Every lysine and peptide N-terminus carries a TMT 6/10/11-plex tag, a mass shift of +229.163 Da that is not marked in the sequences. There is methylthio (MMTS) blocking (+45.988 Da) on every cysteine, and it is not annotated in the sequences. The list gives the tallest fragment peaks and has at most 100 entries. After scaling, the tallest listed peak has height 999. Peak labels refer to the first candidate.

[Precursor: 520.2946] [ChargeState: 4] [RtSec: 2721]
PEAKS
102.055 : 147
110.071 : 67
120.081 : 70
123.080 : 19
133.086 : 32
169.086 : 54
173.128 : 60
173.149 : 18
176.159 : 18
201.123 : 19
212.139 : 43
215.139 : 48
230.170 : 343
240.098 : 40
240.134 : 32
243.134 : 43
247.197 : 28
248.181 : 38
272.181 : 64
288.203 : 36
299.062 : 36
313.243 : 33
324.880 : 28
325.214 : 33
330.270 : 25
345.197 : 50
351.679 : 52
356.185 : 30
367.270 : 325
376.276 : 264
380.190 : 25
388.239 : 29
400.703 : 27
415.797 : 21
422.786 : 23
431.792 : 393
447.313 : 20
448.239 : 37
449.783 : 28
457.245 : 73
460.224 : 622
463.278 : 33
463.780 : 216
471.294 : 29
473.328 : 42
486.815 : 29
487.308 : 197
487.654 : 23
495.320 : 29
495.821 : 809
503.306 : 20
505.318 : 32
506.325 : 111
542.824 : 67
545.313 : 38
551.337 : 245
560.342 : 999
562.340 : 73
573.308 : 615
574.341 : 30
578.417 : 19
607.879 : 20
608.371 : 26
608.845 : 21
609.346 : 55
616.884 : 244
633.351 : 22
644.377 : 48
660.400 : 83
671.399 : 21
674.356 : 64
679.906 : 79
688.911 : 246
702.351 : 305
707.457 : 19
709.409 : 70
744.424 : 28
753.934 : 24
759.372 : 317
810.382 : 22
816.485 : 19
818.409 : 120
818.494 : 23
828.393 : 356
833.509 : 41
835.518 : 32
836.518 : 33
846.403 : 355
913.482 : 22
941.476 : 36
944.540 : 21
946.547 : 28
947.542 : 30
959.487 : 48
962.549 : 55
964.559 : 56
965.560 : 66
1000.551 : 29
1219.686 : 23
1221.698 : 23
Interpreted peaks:
* 102.055 = imm E
* 173.128 = internal SL-CO
* 201.123 = internal SL
* 215.139 = internal LE-CO
* 230.170 = cleaved tag
* 243.134 = internal LE
* 345.197 = b1
* 367.270 = y2 2+
* 376.276 = y1
* 422.786 = y3-H2O 2+
* 431.792 = y3 2+
* 460.224 = b2
* 486.815 = y4-H2O 2+
* 487.308 = y4-NH3 2+
* 495.821 = y4 2+
* 545.313 = a3
* 551.337 = y5-H2O 2+
* 560.342 = y5 2+
* 573.308 = b3
* 607.879 = y6-H2O 2+
* 608.371 = y6-NH3 2+
* 616.884 = y6 2+
* 660.400 = y7 2+
* 674.356 = a4
* 679.906 = y8-H2O 2+
* 688.911 = y8 2+
* 702.351 = b4
* 744.424 = y9-H2O 2+
* 759.372 = b5
* 818.409 = a6
* 828.393 = b6-H2O
* 846.403 = b6
* 941.476 = b7-H2O
* 959.487 = b7
Assignment: DDLEGSLEQEKK (confidence 99%)
Chemical formula: C81[13C]12H155N18[15N]3O31; Monoisotopic mass: 2077.1511 Da; Mass error: -0.9 ppm; Cleavages seen: 11 of 11; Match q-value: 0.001; Observed mass: 2077.149 Da; Peptide ends: one end was not made by the enzyme

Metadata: Sample source (organism): Mus musculus. Sample details: strain: C57BL/6J; material: quadriceps muscle; extract: TiO2 phosphopeptide enrichment (acetyl-lysine flow-through); sex: male; mixed groups: young, aged, aged + Corylin, pooled reference. The proteins underwent trypsin digestion. Data acquired on Orbitrap Fusion Lumos.